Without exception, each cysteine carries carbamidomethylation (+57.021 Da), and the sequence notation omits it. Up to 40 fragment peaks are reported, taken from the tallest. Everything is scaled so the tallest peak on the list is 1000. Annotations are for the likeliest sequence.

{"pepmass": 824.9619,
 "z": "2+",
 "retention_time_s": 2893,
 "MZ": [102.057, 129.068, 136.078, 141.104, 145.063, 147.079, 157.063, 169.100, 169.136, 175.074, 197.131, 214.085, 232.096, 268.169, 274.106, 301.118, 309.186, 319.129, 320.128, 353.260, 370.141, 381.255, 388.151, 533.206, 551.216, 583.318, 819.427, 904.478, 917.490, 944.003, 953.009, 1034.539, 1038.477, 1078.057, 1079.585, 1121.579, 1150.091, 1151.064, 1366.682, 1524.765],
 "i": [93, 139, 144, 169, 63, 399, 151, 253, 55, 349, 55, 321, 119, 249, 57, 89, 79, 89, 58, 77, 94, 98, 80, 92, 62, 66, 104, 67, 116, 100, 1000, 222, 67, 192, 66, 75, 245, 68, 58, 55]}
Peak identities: 819.427 [y8] | 1079.585 [y10 +FL]
Candidate sequences: {"DINKVFLQEGLTGSK": "about even"}

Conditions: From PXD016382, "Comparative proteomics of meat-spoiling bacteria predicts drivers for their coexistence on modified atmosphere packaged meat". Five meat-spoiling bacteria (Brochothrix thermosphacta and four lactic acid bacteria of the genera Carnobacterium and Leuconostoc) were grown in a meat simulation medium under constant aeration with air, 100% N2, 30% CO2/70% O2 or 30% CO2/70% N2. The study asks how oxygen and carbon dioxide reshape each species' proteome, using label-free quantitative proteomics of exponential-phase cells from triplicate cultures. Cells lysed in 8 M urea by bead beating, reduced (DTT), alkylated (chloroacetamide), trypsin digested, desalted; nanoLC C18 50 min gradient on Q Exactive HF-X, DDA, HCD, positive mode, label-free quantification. Sample conditions: material: bacterial cells; medium: meat simulation medium; time: exponential growth phase. The protein sample was treated with trypsin for digestion. The peptide ions were fragmented by HCD; the mass spectrometer was Q Exactive HF-X.